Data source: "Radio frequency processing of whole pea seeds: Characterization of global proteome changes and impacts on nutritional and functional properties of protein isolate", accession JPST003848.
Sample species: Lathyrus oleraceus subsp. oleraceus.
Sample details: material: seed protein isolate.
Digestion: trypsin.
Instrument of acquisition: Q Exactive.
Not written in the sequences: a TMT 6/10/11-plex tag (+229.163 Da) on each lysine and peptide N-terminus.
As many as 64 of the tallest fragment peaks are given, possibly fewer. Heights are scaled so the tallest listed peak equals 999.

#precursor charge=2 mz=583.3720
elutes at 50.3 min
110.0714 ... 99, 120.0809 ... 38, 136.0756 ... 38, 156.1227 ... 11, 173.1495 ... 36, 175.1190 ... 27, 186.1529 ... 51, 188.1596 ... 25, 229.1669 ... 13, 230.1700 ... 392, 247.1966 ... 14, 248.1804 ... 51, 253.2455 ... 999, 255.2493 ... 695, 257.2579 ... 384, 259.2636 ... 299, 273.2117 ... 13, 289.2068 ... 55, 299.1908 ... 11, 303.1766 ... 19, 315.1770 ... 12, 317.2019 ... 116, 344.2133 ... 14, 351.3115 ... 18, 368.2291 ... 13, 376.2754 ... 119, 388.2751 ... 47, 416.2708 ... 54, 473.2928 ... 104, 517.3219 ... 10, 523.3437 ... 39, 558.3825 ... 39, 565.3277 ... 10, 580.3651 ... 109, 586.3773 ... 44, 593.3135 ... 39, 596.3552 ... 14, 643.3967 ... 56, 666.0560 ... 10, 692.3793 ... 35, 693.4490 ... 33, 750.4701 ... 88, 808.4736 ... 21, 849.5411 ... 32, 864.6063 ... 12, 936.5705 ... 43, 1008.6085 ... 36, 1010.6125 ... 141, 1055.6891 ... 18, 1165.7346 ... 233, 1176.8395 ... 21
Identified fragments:
120.0809	imm(F)
230.1700	intact tag
289.2068	a1
317.2019	b1
376.2754	y1
388.2751	a2
416.2708	b2
473.2928	b3
523.3437	y2
558.3825	a4
580.3651	y3
586.3773	b4
643.3967	b5
693.4490	y4
750.4701	y5
849.5411	y6
1165.7346	p
Rank 1: SVGLGFK - 0.99
PTMs: only the fixed ones
Chemical formula: C49[13C]8H94N10[15N]2O13
Error: +1.9 ppm
Explained intensity: 33%
Bond coverage: 6 of 6
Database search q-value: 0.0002
Neutral mass: 1164.729 Da
Order taken from the database: none